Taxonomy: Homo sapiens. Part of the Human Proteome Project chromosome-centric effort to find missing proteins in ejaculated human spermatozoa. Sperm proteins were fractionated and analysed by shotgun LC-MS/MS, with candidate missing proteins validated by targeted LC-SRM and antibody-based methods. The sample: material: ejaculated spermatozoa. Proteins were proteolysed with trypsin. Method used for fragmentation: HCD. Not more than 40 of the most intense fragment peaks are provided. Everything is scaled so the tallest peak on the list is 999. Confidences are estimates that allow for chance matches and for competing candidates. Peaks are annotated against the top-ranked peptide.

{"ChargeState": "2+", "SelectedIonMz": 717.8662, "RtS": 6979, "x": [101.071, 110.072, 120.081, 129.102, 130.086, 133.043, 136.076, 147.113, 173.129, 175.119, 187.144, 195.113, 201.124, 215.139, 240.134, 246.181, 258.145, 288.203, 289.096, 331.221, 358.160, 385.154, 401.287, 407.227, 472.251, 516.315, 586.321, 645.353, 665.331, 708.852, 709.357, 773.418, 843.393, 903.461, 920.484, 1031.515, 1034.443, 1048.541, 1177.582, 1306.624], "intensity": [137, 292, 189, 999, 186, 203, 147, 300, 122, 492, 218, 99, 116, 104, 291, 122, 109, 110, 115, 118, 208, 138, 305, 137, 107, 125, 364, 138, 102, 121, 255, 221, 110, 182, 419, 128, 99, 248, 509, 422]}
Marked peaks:
175.119  y1 +R
288.203  y2 +L
401.287  y3 +I
516.315  y4 +D
645.353  y5 +E
773.418  y6 +Q
920.484  y7 +F
1048.541  y8 +Q
1177.582  y9 +E
1306.624  y10 +E
258.145  b2 +KE
1034.443  b8
903.461  y7-NH3
1031.515  y8-NH3
240.134  b2-H2O
708.852  prec-H2O++
709.357  prec-NH3++
358.160  EDI internal
101.071  imm(Q)
120.081  imm(F)
Top candidate: KEEQFQEDILR (prob. 0.99)
Mods: none
Chemical formula: C62H99N17O22
Theoretical neutral mass: 1433.7151 Da
Precursor error: +1.9 ppm
Matched intensity: 53%
Cleavages seen: 10 of 10
Source protein: Uncharacterized protein C6orf163 (C6orf163, Q5TEZ5)
Protein positions: 58-68
Residues whose order the peaks leave open: none